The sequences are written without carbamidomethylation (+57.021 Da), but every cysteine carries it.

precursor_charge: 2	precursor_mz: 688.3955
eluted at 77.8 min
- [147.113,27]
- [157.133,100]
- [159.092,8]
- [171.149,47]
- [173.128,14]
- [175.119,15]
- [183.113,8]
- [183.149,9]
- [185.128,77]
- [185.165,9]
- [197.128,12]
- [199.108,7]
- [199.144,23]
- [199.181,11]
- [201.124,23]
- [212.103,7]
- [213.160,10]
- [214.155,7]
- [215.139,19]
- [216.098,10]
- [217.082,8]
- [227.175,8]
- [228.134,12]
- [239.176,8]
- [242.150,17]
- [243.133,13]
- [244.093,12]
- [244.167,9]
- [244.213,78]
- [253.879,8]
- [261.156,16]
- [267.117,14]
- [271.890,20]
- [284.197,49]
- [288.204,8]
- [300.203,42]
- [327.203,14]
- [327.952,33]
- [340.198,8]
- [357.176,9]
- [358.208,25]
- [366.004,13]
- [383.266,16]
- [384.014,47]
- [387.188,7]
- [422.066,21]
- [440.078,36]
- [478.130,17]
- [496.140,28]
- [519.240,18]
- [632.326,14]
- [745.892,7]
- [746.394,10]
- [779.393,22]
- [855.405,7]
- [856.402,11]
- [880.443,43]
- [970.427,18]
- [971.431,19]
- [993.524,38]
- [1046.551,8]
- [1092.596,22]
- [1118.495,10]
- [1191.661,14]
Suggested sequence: AIVVLTFIDQEK
Certainty: 0.99
Modified residues: none | Theoretical neutral mass: 1374.7759 Da | Precursor mass error: +0.4 ppm | Intensity explained: 35% | Backbone bonds with an ion: 8 of 11 | Precursor neutral mass: 1374.776 Da
Assigned peaks:
- [147.113,27] [y1]
- [157.133,100] [a2]
- [159.092,8] [unassigned]
- [171.149,47] [unassigned]
- [173.128,14] [unassigned]
- [175.119,15] [unassigned]
- [183.113,8] [unassigned]
- [183.149,9] [unassigned]
- [185.128,77] [b2]
- [185.165,9] [unassigned]
- [197.128,12] [unassigned]
- [199.108,7] [unassigned]
- [199.144,23] [unassigned]
- [199.181,11] [unassigned]
- [201.124,23] [unassigned]
- [212.103,7] [unassigned]
- [213.160,10] [unassigned]
- [214.155,7] [unassigned]
- [215.139,19] [unassigned]
- [216.098,10] [unassigned]
- [217.082,8] [unassigned]
- [227.175,8] [unassigned]
- [228.134,12] [unassigned]
- [239.176,8] [unassigned]
- [242.150,17] [unassigned]
- [243.133,13] [unassigned]
- [244.093,12] [unassigned]
- [244.167,9] [unassigned]
- [244.213,78] [unassigned]
- [253.879,8] [unassigned]
- [261.156,16] [unassigned]
- [267.117,14] [unassigned]
- [271.890,20] [unassigned]
- [284.197,49] [b3]
- [288.204,8] [unassigned]
- [300.203,42] [unassigned]
- [327.203,14] [unassigned]
- [327.952,33] [unassigned]
- [340.198,8] [unassigned]
- [357.176,9] [IDQ internal]
- [358.208,25] [unassigned]
- [366.004,13] [unassigned]
- [383.266,16] [b4]
- [384.014,47] [unassigned]
- [387.188,7] [y3-NH3]
- [422.066,21] [unassigned]
- [440.078,36] [unassigned]
- [478.130,17] [unassigned]
- [496.140,28] [unassigned]
- [519.240,18] [y4]
- [632.326,14] [y5]
- [745.892,7] [unassigned]
- [746.394,10] [unassigned]
- [779.393,22] [y6]
- [855.405,7] [unassigned]
- [856.402,11] [unassigned]
- [880.443,43] [y7]
- [970.427,18] [unassigned]
- [971.431,19] [unassigned]
- [993.524,38] [y8]
- [1046.551,8] [unassigned]
- [1092.596,22] [y9]
- [1118.495,10] [unassigned]
- [1191.661,14] [y10]

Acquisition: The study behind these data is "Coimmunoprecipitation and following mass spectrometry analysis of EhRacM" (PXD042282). Sample species: Entamoeba histolytica HM-1:IMSS. Sample details: strain: HM-1:IMSS; material: trophozoites; genotype: empty vector (pEhEx-HA mock); treatment: DSP crosslinking; medium: BIS medium; extract: anti-HA co-immunoprecipitation eluate. The proteins had been digested by trypsin. Acquisition was done on Orbitrap Fusion Lumos.